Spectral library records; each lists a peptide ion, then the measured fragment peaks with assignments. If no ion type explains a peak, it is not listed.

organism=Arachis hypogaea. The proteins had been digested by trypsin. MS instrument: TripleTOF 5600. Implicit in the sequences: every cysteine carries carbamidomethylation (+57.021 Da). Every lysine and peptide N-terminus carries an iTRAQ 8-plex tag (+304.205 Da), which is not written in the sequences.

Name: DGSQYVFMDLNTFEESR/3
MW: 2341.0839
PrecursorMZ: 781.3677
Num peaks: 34
136.075 560 Imm-Y
158.093 64 y1-NH3
175.119 117 y1
216.098 69 SQ internal
245.126 46 y2-NH3
247.073 47 MD internal
249.123 56 TF internal
262.151 207 y2
277.117 48 FE internal
391.195 107 y3
394.142 101 FMD internal
420.236 237 b1
477.261 163 b2
520.240 109 y4
536.292 66 a3
546.278 173 b3-H2O
564.291 206 b3
664.354 163 a4
667.308 161 y5
674.339 159 b4-H2O
692.352 999 b4
768.360 100 y6
827.420 234 a5
855.414 766 b5
865.375 96 y7-NH3
882.397 205 y7
954.489 283 b6
995.479 106 y8
1093.475 47 y9-NH3
1101.549 90 b7
1110.516 244 y9
1241.543 87 y10
1347.621 55 b9
1388.614 92 y11
Match confidence: 99%

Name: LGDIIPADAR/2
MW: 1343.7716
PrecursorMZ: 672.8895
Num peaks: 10
175.119 229 y1
246.156 999 y2
305.214 222 cleaved tag
390.294 121 a1
418.294 339 b1
512.246 240 y5-NH3
529.265 204 y5
703.425 150 b4
927.485 228 y9
1099.626 183 b8
Match confidence: 99%

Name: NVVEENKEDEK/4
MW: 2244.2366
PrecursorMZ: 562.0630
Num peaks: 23
102.054 57 Imm-E
229.118 36 VE internal
419.253 999 b1
451.319 155 y1
490.324 226 a2
518.321 846 b2
580.356 129 y2
617.395 88 b3
676.389 30 ENK internal
677.381 38 y3-H2O
695.396 128 y3
746.443 95 b4
805.439 37 EENK internal
806.434 68 y4-H2O
814.949 56 y8²⁺
824.433 62 y4
875.473 41 b5
1256.723 40 y5
1370.765 73 y6
1481.792 61 y7-H2O
1610.834 58 y8-H2O
1628.846 136 y8
1727.940 36 y9
Match confidence: 99%